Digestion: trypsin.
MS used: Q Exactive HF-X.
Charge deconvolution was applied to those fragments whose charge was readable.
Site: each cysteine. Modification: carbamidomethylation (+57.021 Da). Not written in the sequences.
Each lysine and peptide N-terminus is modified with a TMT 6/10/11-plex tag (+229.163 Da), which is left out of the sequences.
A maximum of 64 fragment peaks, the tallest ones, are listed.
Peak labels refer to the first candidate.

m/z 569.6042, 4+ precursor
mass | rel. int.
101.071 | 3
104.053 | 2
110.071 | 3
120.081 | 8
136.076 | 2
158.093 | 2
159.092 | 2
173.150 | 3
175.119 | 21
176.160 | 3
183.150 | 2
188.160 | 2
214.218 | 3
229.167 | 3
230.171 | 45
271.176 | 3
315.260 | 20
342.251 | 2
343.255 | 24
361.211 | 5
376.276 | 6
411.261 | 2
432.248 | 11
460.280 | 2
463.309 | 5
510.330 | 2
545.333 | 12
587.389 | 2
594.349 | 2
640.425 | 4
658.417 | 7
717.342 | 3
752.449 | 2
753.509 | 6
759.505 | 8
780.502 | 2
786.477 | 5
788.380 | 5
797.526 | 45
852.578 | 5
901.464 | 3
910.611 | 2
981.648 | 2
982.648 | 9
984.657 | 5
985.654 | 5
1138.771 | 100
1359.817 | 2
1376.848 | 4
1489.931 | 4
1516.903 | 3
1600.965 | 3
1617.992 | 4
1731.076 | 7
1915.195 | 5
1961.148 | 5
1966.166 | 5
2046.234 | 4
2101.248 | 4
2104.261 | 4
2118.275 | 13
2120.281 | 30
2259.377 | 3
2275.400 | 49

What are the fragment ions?
precursor = 2275.400 | whole tag = 230.171 | y1 = 175.119 | b3 = 545.333 | b2 = 432.248 | y4 = 759.505 | y10 = 1731.076 | b4 = 658.417 | b5 = 786.477 | y12 = 1915.195 | b1 = 361.211 | y7 = 1376.848 | y8 = 1489.931 | y9 = 1617.992 | imm. Q = 101.071 | b9 = 1516.903 | y9-NH3 = 1600.965 | y1-NH3 = 158.093 | y7-NH3 = 1359.817 | imm. M = 104.053

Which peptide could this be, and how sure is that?
MAILQIMKELNKR
Match probability: 0.99

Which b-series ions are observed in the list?
b1, b2, b3, b4, b5 and b9.